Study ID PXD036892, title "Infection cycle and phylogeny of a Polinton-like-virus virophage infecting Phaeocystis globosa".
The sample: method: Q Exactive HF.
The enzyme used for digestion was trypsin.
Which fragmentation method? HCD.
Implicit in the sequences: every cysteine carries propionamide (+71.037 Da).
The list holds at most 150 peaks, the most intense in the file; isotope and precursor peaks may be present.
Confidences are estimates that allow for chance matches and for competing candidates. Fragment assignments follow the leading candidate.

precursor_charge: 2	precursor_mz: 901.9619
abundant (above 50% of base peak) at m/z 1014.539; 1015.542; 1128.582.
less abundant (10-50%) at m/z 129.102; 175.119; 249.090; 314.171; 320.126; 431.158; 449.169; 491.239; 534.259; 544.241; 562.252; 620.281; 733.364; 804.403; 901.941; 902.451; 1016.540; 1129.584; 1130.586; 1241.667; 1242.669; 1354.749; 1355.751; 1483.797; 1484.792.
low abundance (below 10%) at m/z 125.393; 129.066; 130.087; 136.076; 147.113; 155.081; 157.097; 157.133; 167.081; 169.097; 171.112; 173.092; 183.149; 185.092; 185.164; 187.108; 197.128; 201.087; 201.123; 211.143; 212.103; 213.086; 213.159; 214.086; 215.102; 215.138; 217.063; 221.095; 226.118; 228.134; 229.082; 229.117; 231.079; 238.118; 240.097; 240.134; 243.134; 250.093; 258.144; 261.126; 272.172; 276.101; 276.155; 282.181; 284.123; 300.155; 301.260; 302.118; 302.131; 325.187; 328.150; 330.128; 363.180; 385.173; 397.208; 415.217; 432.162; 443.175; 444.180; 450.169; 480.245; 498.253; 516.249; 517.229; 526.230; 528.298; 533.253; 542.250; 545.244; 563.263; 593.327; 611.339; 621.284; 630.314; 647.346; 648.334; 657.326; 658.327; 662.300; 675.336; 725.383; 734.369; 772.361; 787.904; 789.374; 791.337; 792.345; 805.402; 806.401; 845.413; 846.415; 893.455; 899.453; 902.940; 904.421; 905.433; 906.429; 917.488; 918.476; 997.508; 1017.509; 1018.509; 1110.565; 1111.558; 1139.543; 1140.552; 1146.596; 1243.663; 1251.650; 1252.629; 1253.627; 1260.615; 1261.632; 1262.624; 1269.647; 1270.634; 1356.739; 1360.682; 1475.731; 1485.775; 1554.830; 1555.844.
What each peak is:
ion	m/z
y1	175.119
y3	363.180
y4	491.239
y5	620.281
y6	733.364
y7	804.403
y8	917.488
y9	1014.539
y10	1128.582
y11	1241.667
y12	1354.749
y13	1483.797
y14	1554.830
b2	249.090
b3	320.126
b4	449.169
b5	562.252
b6	675.336
b7	789.374
y9-NH3	997.508
y10-H2O	1110.565
y10-NH3	1111.558
b2-CH4SO	185.092
b2-H2O	231.079
b3-H2O	302.118
b4-CH4SO	385.173
b4-H2O	431.158
b5-CH4SO	498.253
b5-H2O	544.241
b6-CH4SO	611.339
b6-H2O	657.326
b7-CH4SO	725.383
b7-NH3	772.361
a2	221.095
a5	534.259
a6	647.346
internal-TA-H2O	155.081
internal-TA	173.092
internal-PI-CO	183.149
internal-AE	201.087
internal-PI	211.143
internal-NP	212.103
internal-EL-CO	215.138
internal-IN	228.134
internal-EL	243.134
internal-PIA	282.181
internal-AEL	314.171
internal-INP	325.187
internal-TAEL	415.217
b2+i	250.093
b4-H2O+i	432.162
b4+i	450.169
b5-H2O+i	545.244
y5+i	621.284
b6-H2O+i	658.327
y6+i	734.369
y7+i	805.402
y7+2i	806.401
y9+i	1015.542
y9+2i	1016.540
y10+i	1129.584
y10+2i	1130.586
y11+i	1242.669
y11+2i	1243.663
y12+i	1355.751
y13+i	1484.792
y14+i	1555.844
Candidate sequences:
1. M(ox)TAELINPIAIEQGMR | near certain, 99%
Modified residues: oxidation on M1 | Share of listed intensity explained: 71% | Precursor neutral mass: 1801.909 Da | Stretches of unproven order: M1-T2, G14-M15